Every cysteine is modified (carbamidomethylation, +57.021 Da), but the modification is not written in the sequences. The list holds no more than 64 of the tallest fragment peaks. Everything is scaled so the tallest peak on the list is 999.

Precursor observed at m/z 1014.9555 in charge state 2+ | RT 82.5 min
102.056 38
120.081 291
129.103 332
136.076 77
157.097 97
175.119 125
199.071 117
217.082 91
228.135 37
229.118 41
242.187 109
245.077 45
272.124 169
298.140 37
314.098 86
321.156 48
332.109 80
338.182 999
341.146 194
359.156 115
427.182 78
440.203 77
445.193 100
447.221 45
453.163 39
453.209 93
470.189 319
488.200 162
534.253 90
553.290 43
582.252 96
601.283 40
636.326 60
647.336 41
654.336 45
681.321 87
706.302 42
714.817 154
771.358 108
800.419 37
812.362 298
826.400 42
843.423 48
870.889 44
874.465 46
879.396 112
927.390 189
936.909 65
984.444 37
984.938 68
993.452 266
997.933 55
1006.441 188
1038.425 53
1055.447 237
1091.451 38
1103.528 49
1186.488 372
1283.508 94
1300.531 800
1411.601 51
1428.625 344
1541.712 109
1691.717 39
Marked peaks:
m/z 338.18: y2
m/z 1300.53: y10
m/z 1186.49: y9
m/z 1428.63: y11
m/z 129.10: a1
m/z 470.19: b4-H2O
m/z 812.36: y6
m/z 1055.45: y8
m/z 341.15: b3-H2O
m/z 927.39: y7
m/z 1006.44: precursor-NH3 2+
m/z 272.12: b2
m/z 488.20: b4
m/z 714.82: y11 2+
m/z 175.12: y1
m/z 199.07: SE-H2O internal
m/z 359.16: b3
m/z 879.40: y14 2+
m/z 242.19: LK internal
m/z 1541.71: y12
m/z 771.36: y12 2+
m/z 445.19: DSEL internal
m/z 157.10: b1
m/z 582.25: y4
m/z 1283.51: y10-NH3
m/z 453.21: y3
m/z 217.08: SE internal
m/z 681.32: y5
m/z 314.10: DSE-H2O internal
m/z 332.11: DSE internal
m/z 136.08: imm. Y
m/z 936.91: y15 2+
m/z 1038.43: y8-NH3
m/z 1411.60: y11-NH3
m/z 843.42: b7
m/z 321.16: y2-NH3
m/z 245.08: ED internal
m/z 870.89: y14-NH3 2+
m/z 826.40: b7-NH3
m/z 706.30: y11-NH3 2+
m/z 229.12: VE internal
m/z 601.28: b5
m/z 1691.72: b14
m/z 102.06: imm. E
Proposed peptide: (carb)-LDSELKNMQDMVEDYR
Est. probability: 90%
Formula: C83H133N23O32S2
Monoisotopic mass: 2027.8928 Da
Precursor mass error: +1.8 ppm
Explained intensity: 83%
Bond coverage: 15 of 15
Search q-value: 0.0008
Protein match: Keratin, type II cytoskeletal 1 (KRT1, P04264)
Species: Homo sapiens
Observed mass: 2027.896 Da
Residues whose order the peaks leave open: none

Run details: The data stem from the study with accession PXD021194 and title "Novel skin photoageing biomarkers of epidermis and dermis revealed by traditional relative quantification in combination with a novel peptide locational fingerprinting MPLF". This sample is of Homo sapiens origin. The sample: material: skin epidermis. The protease used was trypsin. Instrument: Q Exactive; fragmentation: HCD.